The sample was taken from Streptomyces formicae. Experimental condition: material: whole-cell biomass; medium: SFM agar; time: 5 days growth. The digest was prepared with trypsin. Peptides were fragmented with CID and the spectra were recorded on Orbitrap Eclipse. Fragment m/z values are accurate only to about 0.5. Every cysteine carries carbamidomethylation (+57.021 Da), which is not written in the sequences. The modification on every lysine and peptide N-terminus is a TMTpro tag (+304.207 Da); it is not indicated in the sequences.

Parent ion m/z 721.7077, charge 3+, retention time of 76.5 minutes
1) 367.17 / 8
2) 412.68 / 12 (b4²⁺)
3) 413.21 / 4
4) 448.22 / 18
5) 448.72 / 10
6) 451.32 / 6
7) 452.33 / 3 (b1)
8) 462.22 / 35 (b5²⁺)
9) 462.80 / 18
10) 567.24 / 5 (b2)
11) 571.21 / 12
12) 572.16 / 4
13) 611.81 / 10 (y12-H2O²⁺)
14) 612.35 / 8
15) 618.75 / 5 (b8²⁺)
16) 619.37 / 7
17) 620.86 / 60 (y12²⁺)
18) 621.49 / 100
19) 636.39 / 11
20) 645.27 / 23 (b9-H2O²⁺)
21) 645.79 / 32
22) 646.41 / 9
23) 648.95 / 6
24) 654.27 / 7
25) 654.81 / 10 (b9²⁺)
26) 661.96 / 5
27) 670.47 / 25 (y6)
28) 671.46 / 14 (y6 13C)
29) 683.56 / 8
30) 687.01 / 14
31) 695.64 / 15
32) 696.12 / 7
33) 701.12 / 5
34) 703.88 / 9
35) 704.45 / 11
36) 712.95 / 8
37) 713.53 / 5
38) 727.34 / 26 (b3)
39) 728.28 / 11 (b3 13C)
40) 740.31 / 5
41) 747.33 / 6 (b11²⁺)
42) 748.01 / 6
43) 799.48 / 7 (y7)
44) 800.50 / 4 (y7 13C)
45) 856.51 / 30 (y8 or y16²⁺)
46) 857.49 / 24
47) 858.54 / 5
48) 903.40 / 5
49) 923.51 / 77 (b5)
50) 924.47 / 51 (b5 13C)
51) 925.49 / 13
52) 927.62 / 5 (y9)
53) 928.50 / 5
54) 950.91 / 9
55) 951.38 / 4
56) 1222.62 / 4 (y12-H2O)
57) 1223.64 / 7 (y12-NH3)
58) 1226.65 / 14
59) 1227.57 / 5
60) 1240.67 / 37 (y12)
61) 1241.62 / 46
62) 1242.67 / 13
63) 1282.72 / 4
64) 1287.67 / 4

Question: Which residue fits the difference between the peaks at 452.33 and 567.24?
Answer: The match is aspartate (D): gap 114.91, residue mass 115.03.

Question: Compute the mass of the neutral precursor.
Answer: 2162.101 Da, the result of (m/z minus 1.00728) times 3.

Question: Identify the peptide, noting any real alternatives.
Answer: FDCPVPDTAGEPLTIAR - 0.99